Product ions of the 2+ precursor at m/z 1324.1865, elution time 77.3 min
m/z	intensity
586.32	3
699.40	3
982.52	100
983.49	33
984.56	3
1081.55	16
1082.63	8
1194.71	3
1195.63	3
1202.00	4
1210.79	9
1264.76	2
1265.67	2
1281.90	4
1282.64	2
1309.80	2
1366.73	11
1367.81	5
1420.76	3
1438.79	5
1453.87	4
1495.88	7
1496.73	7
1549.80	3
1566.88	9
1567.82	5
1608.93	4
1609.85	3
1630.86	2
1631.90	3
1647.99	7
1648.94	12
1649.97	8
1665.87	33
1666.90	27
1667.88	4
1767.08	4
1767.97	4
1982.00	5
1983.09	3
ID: NLPIEVTNGTLEGDIVPGEITFYR
ID confidence: 99%
Modified residues: none | Formula: C119H187N29O39 | Theoretical neutral mass: 2646.3541 Da | Error: +1.6 ppm | Cleavages seen: 12 of 23 | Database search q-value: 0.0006 | Organism: Butyrivibrio fibrisolvens | Stretches of unproven order: N1-L2, P3-V6, T7-N8, G9-T10, P17-E19, T21-R24
What each peak is: y4 586.32, y5 699.40, y8 982.52, y8 isotope 983.49, y9 1081.55, y9 isotope 1082.63, y10 1194.71, y22 2+ 1210.79, b12-NH3 1264.76, b12-NH3 isotope 1265.67, b12 1281.90, y11 1309.80, y12 1366.73, y12 isotope 1367.81, b14 1453.87, y13 1495.88, y13 isotope 1496.73, b15-NH3 1549.80, b15 1566.88, b15 isotope 1567.82, y14 1608.93, y14 isotope 1609.85, b16-H2O 1647.99, b16-NH3 1648.94, b16-NH3 isotope 1649.97, b16 1665.87, b16 isotope 1666.90, y16 1767.08, y16 isotope 1767.97, y18 1982.00, y18 isotope 1983.09

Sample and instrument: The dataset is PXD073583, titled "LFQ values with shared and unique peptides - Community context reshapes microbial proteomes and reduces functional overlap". Sample conditions: medium: YCFA medium. Digestion protease: trypsin. The data were collected using CID fragmentation. Fragments were measured at unit resolution, so match them within 0.5 m/z.